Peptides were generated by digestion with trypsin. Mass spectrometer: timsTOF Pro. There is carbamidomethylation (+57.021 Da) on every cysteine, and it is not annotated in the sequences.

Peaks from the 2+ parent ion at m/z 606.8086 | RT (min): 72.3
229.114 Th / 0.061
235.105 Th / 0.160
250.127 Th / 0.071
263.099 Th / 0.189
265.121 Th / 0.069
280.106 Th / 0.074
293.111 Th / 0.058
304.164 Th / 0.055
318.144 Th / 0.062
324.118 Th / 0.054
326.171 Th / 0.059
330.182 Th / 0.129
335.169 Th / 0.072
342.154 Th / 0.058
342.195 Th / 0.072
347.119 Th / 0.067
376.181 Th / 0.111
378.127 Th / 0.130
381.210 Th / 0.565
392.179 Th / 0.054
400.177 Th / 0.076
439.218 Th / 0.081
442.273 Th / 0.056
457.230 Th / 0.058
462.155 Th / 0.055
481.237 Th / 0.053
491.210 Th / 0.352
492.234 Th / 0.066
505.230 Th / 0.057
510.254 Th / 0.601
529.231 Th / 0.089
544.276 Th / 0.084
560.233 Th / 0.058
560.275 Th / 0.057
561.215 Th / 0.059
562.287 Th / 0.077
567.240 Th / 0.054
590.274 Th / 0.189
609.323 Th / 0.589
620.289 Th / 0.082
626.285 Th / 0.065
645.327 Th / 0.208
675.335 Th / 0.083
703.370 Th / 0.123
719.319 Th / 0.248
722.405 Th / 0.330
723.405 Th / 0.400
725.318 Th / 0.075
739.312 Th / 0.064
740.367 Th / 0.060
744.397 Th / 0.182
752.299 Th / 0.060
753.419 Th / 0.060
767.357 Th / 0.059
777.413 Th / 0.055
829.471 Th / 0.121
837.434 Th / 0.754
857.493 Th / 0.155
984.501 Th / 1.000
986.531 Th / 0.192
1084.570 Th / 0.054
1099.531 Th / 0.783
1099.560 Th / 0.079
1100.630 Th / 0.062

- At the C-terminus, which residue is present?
  K, that is, lysine.

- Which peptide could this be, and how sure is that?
  IDFDLVEYAK
Conf.: 99%

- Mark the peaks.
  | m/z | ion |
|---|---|
| 229.114 | b2+ |
| 235.105 | int YA |
| 293.111 | int EY |
| 376.181 | b3+ |
| 378.127 | int DFD |
| 381.210 | y3+ |
| 392.179 | int VEY |
| 457.230 | int DLVE |
| 491.210 | b4+ |
| 510.254 | y4+ |
| 609.323 | y5+ |
| 703.370 | b6+ |
| 722.405 | y6+ |
| 837.434 | y7+ |
| 984.501 | y8+ |
| 1099.531 | y9+ |

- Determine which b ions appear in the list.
  b2, b3, b4 and b6.

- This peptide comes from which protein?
  Cytosolic non-specific dipeptidase (CNDP2, A0A674DF93, Salmo trutta), residues 312 to 321.